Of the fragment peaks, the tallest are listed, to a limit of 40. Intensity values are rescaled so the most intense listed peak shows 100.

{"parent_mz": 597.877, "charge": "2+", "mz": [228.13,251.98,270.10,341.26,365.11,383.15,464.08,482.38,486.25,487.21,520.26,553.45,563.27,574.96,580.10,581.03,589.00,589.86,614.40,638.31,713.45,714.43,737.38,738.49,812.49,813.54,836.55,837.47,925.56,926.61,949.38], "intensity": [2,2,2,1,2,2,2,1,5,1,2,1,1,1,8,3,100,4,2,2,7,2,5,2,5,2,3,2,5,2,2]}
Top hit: (+42.01)-LNLVVKPLEK (85%)
Mods: acetylation on the N-terminus
Chemical formula: C56H99N13O15
Monoisotopic mass: 1193.7384 Da
Share of listed intensity explained: 78%
Backbone bonds with an ion: 5 of 9
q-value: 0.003
Protein's organism: Homo sapiens
Fragment annotation:
- b2-H2O+, 251.98
- b2+, 270.10
- b3-H2O+, 365.11
- b3+, 383.15
- y4+, 486.25
- y4+ 13C, 487.21
- b5-H2O+, 563.27
- precursor-H2O++, 589.00
- y5+, 614.40
- y6+, 713.45
- y6+ 13C, 714.43
- y7+, 812.49
- y7+ 13C, 813.54
- y8+, 925.56
- y8+ 13C, 926.61

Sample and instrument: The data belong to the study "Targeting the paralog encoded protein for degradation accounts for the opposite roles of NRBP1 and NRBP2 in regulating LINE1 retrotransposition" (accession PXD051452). Organism of origin: Homo sapiens. The study asks how the paralogous pseudokinases NRBP1 and NRBP2 regulate LINE1 retrotransposition. Endogenous NRBP1/2 was immunoprecipitated from MCF-7 cells with an antibody recognising both proteins and compared with a normal rabbit IgG control, in three replicates, to define the interactome. The sample: strain: MCF-7; material: cells; extract: immunoprecipitate, in-gel trypsin digest. The peptides result from digestion with trypsin. Fragment masses are of low resolution, good to about 0.5 m/z.